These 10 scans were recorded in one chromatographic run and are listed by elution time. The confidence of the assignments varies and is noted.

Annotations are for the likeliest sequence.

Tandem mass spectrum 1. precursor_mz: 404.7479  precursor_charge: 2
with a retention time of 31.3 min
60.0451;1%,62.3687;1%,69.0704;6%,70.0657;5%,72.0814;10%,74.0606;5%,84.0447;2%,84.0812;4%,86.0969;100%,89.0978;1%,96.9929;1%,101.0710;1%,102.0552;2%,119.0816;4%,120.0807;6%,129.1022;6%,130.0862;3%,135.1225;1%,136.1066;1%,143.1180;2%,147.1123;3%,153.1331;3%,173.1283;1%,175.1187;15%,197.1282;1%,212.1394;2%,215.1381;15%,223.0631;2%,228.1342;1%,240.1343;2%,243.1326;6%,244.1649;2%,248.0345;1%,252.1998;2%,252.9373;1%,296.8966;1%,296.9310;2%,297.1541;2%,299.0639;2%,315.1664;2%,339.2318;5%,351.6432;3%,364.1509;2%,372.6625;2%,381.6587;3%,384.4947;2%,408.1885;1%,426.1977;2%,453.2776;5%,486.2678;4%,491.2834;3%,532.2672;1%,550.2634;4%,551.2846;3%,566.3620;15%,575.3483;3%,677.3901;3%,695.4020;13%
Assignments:
60.0451 Imm-S
72.0814 Imm-V
84.0447 Imm-E-H2O
86.0969 Imm-L/I
102.0552 Imm-E
135.1225 y1-H2O
136.1066 y1-NH3
153.1331 y1
215.1381 a2
228.1342 int(LN)
243.1326 b2
252.1998 y2
297.1541 int(LNS-H2O)
315.1664 int(LNS)
339.2318 y3
453.2776 y4
566.3620 y5
677.3901 y6-H2O
695.4020 y6
ID: IELNSVK[+6.0201]
Certainty: 99%
Formula: C29[13C]6H63N9O12; Bonds covered: 6 of 6; Taxon: Mus musculus

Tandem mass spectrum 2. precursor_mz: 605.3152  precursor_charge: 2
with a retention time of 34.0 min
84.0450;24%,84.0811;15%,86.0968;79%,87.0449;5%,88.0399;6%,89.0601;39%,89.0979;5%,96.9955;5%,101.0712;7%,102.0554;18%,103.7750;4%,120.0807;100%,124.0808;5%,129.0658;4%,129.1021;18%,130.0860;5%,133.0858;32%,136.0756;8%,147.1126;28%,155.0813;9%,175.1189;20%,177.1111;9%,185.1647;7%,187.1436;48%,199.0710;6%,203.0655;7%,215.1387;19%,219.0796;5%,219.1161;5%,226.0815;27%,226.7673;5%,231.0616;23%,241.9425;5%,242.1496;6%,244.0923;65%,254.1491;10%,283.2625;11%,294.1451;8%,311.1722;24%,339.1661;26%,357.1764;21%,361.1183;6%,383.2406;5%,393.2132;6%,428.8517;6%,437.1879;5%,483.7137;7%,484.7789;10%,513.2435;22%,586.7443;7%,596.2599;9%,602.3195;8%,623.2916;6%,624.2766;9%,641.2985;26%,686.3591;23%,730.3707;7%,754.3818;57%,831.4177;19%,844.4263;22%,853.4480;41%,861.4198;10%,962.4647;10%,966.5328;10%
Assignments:
84.0450 Imm-E-H2O
86.0968 Imm-L/I
101.0712 Imm-Q
102.0554 a1
226.0815 b2-H2O
244.0923 b2
339.1661 b3-H2O
357.1764 b3
361.1183 int(C[+57.0215]EA)
513.2435 y4
623.2916 y5-H2O
624.2766 y5-NH3
641.2985 y5
754.3818 y6
853.4480 y7
966.5328 y8
ID: ENIVIQC[+57.0215]EAK[+6.0201]
Certainty: 99%
Formula: C44[13C]6H86N14O18S; Bonds covered: 5 of 9; Taxon: Mus musculus

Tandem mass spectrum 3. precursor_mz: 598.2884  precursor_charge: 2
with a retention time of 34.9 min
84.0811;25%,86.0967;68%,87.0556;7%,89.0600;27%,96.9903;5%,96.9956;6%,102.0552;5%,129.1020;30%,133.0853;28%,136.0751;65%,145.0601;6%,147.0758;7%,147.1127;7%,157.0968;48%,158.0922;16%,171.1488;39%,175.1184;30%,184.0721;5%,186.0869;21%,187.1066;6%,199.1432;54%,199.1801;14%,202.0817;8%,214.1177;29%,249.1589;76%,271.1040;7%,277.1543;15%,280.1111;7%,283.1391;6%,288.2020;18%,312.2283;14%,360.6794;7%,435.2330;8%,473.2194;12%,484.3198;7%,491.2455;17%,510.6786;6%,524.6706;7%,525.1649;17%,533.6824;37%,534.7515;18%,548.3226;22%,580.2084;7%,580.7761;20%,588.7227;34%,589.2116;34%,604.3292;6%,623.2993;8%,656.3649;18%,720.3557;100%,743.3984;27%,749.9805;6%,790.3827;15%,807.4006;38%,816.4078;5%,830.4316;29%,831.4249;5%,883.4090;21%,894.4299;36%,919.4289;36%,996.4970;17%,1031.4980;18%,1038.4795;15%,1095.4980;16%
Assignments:
86.0967 Imm-L/I
129.1020 a2
157.0968 b2
158.0922 y1-NH3
175.1184 y1
184.0721 int(GGS-H2O)
202.0817 int(GGS)
214.1177 b3
283.1391 b4-H2O
288.2020 y2
435.2330 y3
484.3198 y4-CH4SO
548.3226 y4
743.3984 y7-CH4SO
790.3827 y7-NH3
807.4006 y7
830.4316 y8-CH4SO
894.4299 y8
1038.4795 y10
1095.4980 y11
ID: VGGSSSGDLM[+15.9949]IR via the M+1 peak
Certainty: 99%
Formula: C47H83N15O19S; Bonds covered: 9 of 11; Taxon: Mus musculus

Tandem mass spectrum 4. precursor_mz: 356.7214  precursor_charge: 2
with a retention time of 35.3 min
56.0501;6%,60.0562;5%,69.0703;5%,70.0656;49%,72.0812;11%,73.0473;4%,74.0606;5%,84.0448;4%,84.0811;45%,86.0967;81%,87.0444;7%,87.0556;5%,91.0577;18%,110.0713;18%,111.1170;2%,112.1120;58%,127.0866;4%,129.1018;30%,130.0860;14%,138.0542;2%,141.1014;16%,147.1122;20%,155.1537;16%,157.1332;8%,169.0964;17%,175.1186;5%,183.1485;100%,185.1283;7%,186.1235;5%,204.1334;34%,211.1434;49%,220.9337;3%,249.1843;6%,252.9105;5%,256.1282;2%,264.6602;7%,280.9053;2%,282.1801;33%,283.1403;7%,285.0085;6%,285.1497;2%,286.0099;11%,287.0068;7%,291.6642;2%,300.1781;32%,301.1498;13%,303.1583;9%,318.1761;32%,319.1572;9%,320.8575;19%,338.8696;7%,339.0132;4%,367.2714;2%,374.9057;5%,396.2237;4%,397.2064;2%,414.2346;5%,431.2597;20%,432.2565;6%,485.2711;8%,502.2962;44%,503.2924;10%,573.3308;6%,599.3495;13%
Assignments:
84.0811 Imm-K-NH3
86.0967 Imm-L/I
87.0556 Imm-N
112.1120 a1
129.1018 y1-H2O
130.0860 y1-NH3
147.1122 y1
157.1332 int(AL-CO)
183.1485 a2
185.1283 int(AL)
186.1235 y2-H2O
204.1334 y2
211.1434 b2
282.1801 b3
301.1498 y3-NH3
318.1761 y3
414.2346 y4-NH3
431.2597 y4
485.2711 y5-NH3
502.2962 y5
573.3308 y6
ID: [+26.0157]-LAALNGK
Certainty: 80%
Other candidates: anything else, 20%

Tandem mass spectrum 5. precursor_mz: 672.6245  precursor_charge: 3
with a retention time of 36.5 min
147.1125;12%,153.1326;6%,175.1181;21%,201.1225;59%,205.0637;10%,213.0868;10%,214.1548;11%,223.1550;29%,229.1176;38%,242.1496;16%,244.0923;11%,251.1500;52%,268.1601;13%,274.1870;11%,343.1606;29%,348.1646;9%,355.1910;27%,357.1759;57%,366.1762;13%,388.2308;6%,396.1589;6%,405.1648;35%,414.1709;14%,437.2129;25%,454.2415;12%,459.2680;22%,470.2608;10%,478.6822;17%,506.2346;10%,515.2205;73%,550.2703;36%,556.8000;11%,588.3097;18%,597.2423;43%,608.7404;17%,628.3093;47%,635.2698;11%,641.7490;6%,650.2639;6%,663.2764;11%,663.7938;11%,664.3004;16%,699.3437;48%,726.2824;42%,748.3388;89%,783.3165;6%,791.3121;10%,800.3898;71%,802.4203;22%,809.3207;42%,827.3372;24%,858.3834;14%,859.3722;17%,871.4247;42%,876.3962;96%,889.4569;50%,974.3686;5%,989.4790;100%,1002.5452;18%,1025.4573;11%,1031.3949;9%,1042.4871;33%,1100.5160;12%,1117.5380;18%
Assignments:
153.1326 y1
201.1225 int(LD-CO)
205.0637 int(M[+15.9949]G)
223.1550 a2
229.1176 int(LD)
251.1500 b2
268.1601 y2
348.1646 b3-H2O
355.1910 y3
366.1762 b3
405.1648 b7-H2O²⁺
414.1709 b7²⁺
437.2129 b4
478.6822 b8-H2O²⁺
515.2205 y4
597.2423 b5
608.7404 b11²⁺
628.3093 y5
650.2639 b12-H2O²⁺
699.3437 y6
726.2824 b6
800.3898 y7
809.3207 b7-H2O
827.3372 b7
871.4247 y8
974.3686 b8
1025.4573 y10-NH3
1031.3949 b9
1042.4871 y10
ID: HLDAC[+57.0215]ETM[+15.9949]GNATAIC[+57.0215]SDK[+6.0201]
Certainty: 99%
Formula: C72[13C]6H128N24O32S3; Bonds covered: 16 of 17

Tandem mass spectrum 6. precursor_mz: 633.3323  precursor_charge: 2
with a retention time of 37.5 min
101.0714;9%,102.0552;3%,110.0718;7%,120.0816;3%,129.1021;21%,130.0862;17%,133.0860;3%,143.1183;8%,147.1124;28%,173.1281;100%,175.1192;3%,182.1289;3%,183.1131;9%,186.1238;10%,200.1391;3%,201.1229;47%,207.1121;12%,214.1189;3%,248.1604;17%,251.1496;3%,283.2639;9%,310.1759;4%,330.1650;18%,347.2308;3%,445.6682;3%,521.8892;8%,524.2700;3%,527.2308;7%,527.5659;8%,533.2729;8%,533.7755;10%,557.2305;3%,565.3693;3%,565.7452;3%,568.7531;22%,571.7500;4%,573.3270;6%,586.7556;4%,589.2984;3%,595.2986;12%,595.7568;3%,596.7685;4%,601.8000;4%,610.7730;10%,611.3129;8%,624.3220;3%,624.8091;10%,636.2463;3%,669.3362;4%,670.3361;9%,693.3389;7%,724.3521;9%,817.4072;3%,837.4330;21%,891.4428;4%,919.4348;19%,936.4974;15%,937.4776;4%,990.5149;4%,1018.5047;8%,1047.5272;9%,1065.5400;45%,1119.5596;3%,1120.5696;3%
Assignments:
102.0552 Imm-E
129.1021 y1-H2O
130.0862 y1-NH3
147.1124 y1
173.1281 a2
183.1131 b2-H2O
201.1229 b2
248.1604 y2
330.1650 b3
347.2308 y3
524.2700 y9-H2O²⁺
533.2729 y9²⁺
533.7755 y9²⁺ iso1
573.3270 y5
624.3220 prec-H2O²⁺
693.3389 b6
724.3521 y6
837.4330 y7
891.4428 a8
919.4348 b8
936.4974 y8
990.5149 a9
1018.5047 b9
1047.5272 y9-H2O
1065.5400 y9
1119.5596 b10
1120.5696 b10 iso1
ID: TVEVLEPEVTK and a sodium ion in place of a proton (+21.982 Da), position not fixed by the fragments
Certainty: 90%

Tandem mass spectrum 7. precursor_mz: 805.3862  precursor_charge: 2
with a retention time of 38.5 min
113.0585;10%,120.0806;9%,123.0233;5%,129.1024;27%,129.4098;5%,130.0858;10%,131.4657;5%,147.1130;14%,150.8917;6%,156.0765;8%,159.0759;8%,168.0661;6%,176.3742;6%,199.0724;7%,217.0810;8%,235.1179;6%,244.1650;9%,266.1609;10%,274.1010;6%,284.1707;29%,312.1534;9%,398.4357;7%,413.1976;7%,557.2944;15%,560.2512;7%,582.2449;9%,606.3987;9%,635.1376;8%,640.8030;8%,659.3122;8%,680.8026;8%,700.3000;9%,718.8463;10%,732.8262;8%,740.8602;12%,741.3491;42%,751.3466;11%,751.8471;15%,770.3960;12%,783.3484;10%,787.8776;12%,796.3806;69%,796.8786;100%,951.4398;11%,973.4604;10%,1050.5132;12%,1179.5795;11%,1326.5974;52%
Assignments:
129.1024 y1-H2O
130.0858 y1-NH3
147.1130 y1
199.0724 b2-H2O
217.0810 b2
266.1609 y2-H2O
284.1707 y2
312.1534 b3-H2O
413.1976 b4-H2O
560.2512 b5
640.8030 y11²⁺
659.3122 b6
740.8602 y13²⁺
796.3806 prec-H2O²⁺
796.8786 prec-NH3²⁺
951.4398 y8
1050.5132 y9
1326.5974 b12
ID: ESLTEVSETVTQHK and a sodium ion in place of a proton (+21.982 Da), position not fixed by the fragments
Certainty: 90%
Taxon: Mus musculus

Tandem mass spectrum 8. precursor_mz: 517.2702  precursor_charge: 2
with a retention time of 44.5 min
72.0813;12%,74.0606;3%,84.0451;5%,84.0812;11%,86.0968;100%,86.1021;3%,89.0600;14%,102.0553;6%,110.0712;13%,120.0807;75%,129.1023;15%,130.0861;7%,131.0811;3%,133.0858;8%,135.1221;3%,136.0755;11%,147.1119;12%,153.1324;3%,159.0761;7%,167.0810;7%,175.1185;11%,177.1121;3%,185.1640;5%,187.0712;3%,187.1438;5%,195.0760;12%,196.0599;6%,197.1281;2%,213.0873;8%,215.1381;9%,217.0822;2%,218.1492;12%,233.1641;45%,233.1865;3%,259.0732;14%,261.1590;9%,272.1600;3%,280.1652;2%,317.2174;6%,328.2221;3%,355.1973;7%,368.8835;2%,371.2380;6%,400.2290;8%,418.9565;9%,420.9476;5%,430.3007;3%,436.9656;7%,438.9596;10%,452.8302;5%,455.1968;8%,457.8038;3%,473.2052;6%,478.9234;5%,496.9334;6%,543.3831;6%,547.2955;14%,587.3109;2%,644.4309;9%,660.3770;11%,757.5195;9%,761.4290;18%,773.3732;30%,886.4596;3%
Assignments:
74.0606 Imm-T
84.0451 Imm-E-H2O
86.0968 Imm-L/I
102.0553 Imm-E
120.0807 Imm-F
135.1221 y1-H2O
153.1324 y1
159.0761 int(GE-CO)
187.0712 int(GE)
217.0822 int(TD)
233.1641 a2
261.1590 b2
371.2380 y3
587.3109 y5
773.3732 y7
886.4596 y8
ID: FLGETDFAK[+6.0201]
Certainty: 50%
Other candidates: anything else, 50%

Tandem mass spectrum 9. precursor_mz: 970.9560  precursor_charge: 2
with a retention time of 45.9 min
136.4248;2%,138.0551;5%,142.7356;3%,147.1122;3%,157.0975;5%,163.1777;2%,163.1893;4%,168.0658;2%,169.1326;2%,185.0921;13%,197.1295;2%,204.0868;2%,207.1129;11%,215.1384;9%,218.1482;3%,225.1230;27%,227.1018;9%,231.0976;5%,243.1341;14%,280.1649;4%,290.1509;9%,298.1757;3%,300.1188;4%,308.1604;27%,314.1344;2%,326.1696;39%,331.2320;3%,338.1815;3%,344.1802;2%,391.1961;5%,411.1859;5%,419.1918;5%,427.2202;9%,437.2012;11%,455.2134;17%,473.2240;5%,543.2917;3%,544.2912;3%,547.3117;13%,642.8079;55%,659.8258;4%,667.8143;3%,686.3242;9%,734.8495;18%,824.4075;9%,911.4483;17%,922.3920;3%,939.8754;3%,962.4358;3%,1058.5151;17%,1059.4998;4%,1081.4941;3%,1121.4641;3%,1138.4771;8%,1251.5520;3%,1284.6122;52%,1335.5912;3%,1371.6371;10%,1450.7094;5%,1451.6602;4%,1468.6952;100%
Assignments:
147.1122 y1
157.0975 int(PS-CO)
185.0921 int(PS)
215.1384 a2
218.1482 y2
225.1230 b2-H2O
227.1018 int(EP)
231.0976 int(TE)
243.1341 b2
314.1344 int(EPS)
326.1696 b3-H2O
331.2320 y3
344.1802 b3
411.1859 int(EPSP)
455.2134 b4-H2O
473.2240 b4
547.3117 y5
642.8079 y11²⁺
686.3242 y12²⁺
734.8495 y13²⁺
824.4075 y7
911.4483 y8
962.4358 prec-NH3²⁺
1058.5151 y9
1284.6122 y11
1371.6371 y12
1451.6602 y13-NH3
1468.6952 y13
ID: [+42.0106]-LSTEPSPEFSNYSEIAK
Certainty: 85%
Other candidates: anything else, 15%
Formula: C86H129N19O32; Bonds covered: 12 of 16; Taxon: Mus musculus

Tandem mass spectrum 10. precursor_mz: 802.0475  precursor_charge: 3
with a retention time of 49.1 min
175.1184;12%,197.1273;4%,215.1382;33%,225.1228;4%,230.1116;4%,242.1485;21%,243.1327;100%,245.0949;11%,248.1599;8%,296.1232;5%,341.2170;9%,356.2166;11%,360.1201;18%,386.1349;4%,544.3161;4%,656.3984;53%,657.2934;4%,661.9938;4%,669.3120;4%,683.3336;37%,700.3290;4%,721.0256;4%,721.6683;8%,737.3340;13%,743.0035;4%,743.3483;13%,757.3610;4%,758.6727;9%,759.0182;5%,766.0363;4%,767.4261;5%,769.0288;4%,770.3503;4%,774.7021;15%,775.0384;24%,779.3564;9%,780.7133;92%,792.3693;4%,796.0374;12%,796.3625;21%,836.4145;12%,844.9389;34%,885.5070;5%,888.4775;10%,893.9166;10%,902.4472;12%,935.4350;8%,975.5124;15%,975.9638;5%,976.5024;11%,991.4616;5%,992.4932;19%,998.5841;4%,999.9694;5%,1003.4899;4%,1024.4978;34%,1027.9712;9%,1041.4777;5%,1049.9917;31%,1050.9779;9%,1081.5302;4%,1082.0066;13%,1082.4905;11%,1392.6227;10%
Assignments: none made
ID: unidentified

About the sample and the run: Source species: Mus musculus. Cleavage enzyme: trypsin. Instrument: Q Exactive, HCD.